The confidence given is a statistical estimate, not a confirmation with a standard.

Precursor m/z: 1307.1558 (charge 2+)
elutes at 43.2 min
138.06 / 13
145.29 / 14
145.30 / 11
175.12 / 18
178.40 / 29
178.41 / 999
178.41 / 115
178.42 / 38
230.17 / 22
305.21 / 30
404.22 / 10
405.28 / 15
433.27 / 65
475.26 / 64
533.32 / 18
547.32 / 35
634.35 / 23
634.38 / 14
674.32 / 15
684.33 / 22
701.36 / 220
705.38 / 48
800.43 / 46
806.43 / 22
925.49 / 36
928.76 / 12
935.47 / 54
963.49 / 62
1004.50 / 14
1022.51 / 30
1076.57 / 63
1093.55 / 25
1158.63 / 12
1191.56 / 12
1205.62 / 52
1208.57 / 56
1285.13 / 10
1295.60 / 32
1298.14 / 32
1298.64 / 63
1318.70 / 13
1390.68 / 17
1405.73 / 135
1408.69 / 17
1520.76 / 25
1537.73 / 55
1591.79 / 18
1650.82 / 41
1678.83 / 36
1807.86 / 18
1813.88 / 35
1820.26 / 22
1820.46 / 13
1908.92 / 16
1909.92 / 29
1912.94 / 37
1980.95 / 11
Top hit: [TMTpro]-QNSATESADSIEIYVPEAQTR
ID confidence: 0.99
Lower-ranked matches: none close
Calculated monoisotopic mass: 2612.2890 Da
Bonds covered: 18 of 20
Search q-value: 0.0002
From protein: Disks large-associated protein 4 (DLGAP4, Q9Y2H0)
Protein positions: 971-991
Species: Homo sapiens
Interpreted peaks: 175.12 = y1; 305.21 = tag ion; 404.22 = y3; 405.28 = a1; 433.27 = b1; 475.26 = y4; 547.32 = b2; 634.35 = b3; 684.33 = y6-NH3; 701.36 = y6; 705.38 = b4; 800.43 = y7; 806.43 = b5; 935.47 = b6; 963.49 = y8; 1004.50 = b7-H2O; 1022.51 = b7; 1076.57 = y9; 1093.55 = b8; 1205.62 = y10; 1208.57 = b9; 1295.60 = b10; 1298.14 = prec-H2O^2; 1298.64 = prec-NH3^2; 1318.70 = y11; 1390.68 = b11-H2O; 1405.73 = y12; 1408.69 = b11; 1520.76 = y13; 1537.73 = b12; 1591.79 = y14; 1650.82 = b13; 1678.83 = y15; 1807.86 = y16; 1813.88 = b14; 1908.92 = y17; 1909.92 = y17 13C; 1912.94 = b15

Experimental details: The material is from Homo sapiens. Conditions of this sample: strain: HCT116; material: cell lysate; extract: soluble fraction after 48-58 °C heat gradient; multiplexed treatments: water control, O-acetyl-ADP-ribose, ADP-ribose, nicotinamide, NAD, AMP (1 mM each). The proteins were cleaved with trypsin. Data were collected with HCD fragmentation on Orbitrap Fusion Lumos.